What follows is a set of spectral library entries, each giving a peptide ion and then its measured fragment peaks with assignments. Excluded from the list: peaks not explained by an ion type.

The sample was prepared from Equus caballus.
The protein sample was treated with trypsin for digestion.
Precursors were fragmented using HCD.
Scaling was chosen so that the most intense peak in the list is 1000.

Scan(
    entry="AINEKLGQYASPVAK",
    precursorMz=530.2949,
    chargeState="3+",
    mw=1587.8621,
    ms2={143.118: (58, "int(LG-CO)"), 147.113: (144, "y1"), 157.098: (29, "int(SP-CO)"), 157.134: (1000, "a2"), 158.092: (49, "int(GQ-CO)"), 169.133: (127, "int(PV-CO)"), 171.113: (28, "int(LG)"), 185.093: (26, "int(SP)"), 185.128: (166, "b2"), 186.087: (29, "int(GQ)"), 197.129: (94, "int(PV)"), 200.140: (80, "y2-H2O"), 201.123: (84, "y2-NH3"), 216.098: (96, "int(NE-CO)"), 218.150: (271, "y2"), 226.083: (77, "int(NE-H2O)"), 244.092: (116, "int(NE)"), 268.166: (64, "int(PVA)"), 299.172: (49, "b3"), 355.198: (71, "b7-NH3++"), 372.189: (55, "int(NEK)"), 414.271: (374, "y4"), 483.292: (26, "y5-H2O"), 485.273: (99, "int(INEK)"), 501.303: (196, "y5"), 554.331: (24, "y6-H2O"), 572.343: (149, "y6"), 581.339: (116, "y11++"), 694.365: (46, "y13-NH3++"), 702.878: (30, "y13++"), 735.404: (163, "y7"), 903.465: (27, "y9-NH3"), 920.485: (271, "y9"), 1033.570: (136, "y10")}
)
Assignment confidence: 0.99

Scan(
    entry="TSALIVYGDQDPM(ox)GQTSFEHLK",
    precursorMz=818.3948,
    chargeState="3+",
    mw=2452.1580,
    ms2={157.134: (46, "int(AL-CO)"), 161.092: (88, "a2"), 171.076: (565, "b2-H2O"), 173.056: (62, "int(GD)"), 185.129: (72, "int(AL)"), 185.165: (69, "int(IV-CO)"), 189.087: (92, "b2"), 199.182: (56, "int(LI-CO)"), 213.160: (86, "int(IV)"), 227.175: (103, "int(LI)"), 242.113: (1000, "b3-H2O"), 242.184: (43, "y2-H2O"), 244.092: (217, "int(DQ)"), 251.151: (69, "int(HL)"), 260.125: (635, "b3"), 260.197: (100, "y2"), 272.161: (49, "int(SAL)"), 336.119: (164, "int(YGD)"), 345.214: (290, "a4"), 355.197: (82, "b4-H2O"), 373.208: (458, "b4"), 385.244: (64, "int(SALI)"), 397.255: (198, "y3"), 416.142: (158, "int(GDQD)"), 468.284: (75, "b5-H2O"), 486.296: (83, "b5"), 526.299: (74, "y4"), 645.810: (278, "y11++"), 673.370: (65, "y5"), 758.349: (55, "y13-H2O++"), 760.405: (62, "y6"), 844.873: (70, "y15-NH3++"), 861.447: (215, "y7"), 1046.524: (253, "y9"), 1226.624: (497, "y11-CH4SO"), 1290.619: (485, "y11")}
)
Assignment confidence: 0.99

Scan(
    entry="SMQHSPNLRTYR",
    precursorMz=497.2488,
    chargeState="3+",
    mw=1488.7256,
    ms2={157.108: (51, "y1-H2O"), 158.092: (212, "y1-NH3"), 175.119: (1000, "y1"), 191.085: (286, "a2"), 212.103: (52, "int(PN)"), 219.080: (54, "b2"), 220.120: (80, "y3++"), 225.097: (164, "int(HS)"), 439.232: (65, "y3"), 460.261: (167, "y7++"), 503.775: (521, "y8++"), 563.797: (64, "y9-NH3++"), 572.308: (294, "y9++"), 578.305: (51, "y4-NH3"), 627.823: (77, "y10-NH3++"), 636.333: (72, "y10++"), 805.429: (60, "y6-NH3"), 902.483: (160, "y7-NH3"), 989.515: (61, "y8-NH3")}
)
Assignment confidence: 0.99

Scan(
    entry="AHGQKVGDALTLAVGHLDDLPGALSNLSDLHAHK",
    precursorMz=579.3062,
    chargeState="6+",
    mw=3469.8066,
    ms2={147.113: (201, "y1"), 155.081: (594, "int(PG)"), 157.133: (240, "int(AL-CO)"), 173.129: (158, "int(LS-CO)"), 181.109: (179, "a2"), 185.129: (120, "int(AL)"), 187.144: (184, "int(LT-CO)"), 195.088: (177, "int(HG)"), 197.128: (120, "int(LT-H2O)"), 201.123: (215, "int(LS)"), 202.082: (516, "int(SN)"), 209.103: (1000, "b2"), 215.139: (139, "int(LT)"), 226.118: (431, "int(PGA)"), 251.150: (168, "int(HL)"), 266.125: (120, "b3"), 266.161: (250, "y2-H2O"), 284.171: (312, "y2"), 315.166: (160, "int(LSN)"), 355.208: (281, "y3"), 394.182: (180, "b4"), 432.718: (128, "b9++"), 460.751: (157, "y8++"), 481.204: (207, "int(HLDD)"), 487.257: (144, "y14+++"), 489.262: (144, "b10++"), 492.267: (258, "y4"), 517.774: (134, "y9++"), 522.273: (203, "b5"), 530.781: (221, "b11-H2O++"), 539.787: (168, "b11++"), 540.286: (187, "b11++ iso1"), 561.289: (457, "y10++"), 603.333: (124, "b6-H2O"), 605.352: (272, "y5"), 617.832: (128, "y11++"), 633.661: (297, "b19+++"), 681.859: (119, "y13++"), 720.378: (266, "y6"), 789.398: (152, "y7-H2O"), 793.399: (197, "b8"), 807.411: (825, "y7"), 864.430: (145, "b9"), 920.493: (215, "y8"), 949.989: (791, "b19++"), 1006.532: (351, "b20++"), 1034.535: (143, "y9"), 1121.573: (204, "y10")}
)
Assignment confidence: 0.99